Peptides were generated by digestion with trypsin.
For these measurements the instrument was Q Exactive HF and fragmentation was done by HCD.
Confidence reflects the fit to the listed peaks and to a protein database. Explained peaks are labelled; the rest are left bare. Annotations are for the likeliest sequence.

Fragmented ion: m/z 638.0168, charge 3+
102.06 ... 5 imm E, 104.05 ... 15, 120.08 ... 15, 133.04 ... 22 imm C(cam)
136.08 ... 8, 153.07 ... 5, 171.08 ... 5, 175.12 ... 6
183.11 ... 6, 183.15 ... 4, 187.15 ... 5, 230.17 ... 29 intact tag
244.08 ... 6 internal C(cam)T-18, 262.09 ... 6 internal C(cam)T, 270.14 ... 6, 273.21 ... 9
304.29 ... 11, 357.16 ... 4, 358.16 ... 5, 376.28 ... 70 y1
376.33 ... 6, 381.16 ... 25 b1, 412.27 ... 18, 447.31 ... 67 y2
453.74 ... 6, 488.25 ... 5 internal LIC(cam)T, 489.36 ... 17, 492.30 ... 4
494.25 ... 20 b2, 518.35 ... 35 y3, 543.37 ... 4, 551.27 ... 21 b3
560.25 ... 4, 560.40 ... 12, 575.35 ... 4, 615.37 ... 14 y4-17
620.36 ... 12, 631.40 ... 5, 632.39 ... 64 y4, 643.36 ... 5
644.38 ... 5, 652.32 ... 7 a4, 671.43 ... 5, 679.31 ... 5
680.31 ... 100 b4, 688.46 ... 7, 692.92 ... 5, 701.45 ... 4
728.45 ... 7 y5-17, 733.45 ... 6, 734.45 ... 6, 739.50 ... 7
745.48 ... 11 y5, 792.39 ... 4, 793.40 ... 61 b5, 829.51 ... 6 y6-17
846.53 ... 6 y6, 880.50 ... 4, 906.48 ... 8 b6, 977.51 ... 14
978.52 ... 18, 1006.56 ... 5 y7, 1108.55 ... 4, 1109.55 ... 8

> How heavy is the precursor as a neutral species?
Taking the proton mass 1.00728 off the m/z and then multiplying by 3 gives 1911.029 Da.

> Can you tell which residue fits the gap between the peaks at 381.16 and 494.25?
The peaks are 113.09 apart, matching leucine or isoleucine (L/I) with residue mass 113.08.

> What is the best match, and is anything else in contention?
1. (tmt)-C(triox)LGELIC(cam)TLNAAK(tmt) (probable)

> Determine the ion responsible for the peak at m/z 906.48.
It is b6 at m/z 906.48: the first 6 residues (CLGELI), charge 1+.

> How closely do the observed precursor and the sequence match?
From the calculated m/z, 638.0143, an error of +3.9 ppm follows.

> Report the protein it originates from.
Triosephosphate isomerase (Tpi1, P48500), residues 21 to 33 (other genes whose proteins hold it: 3).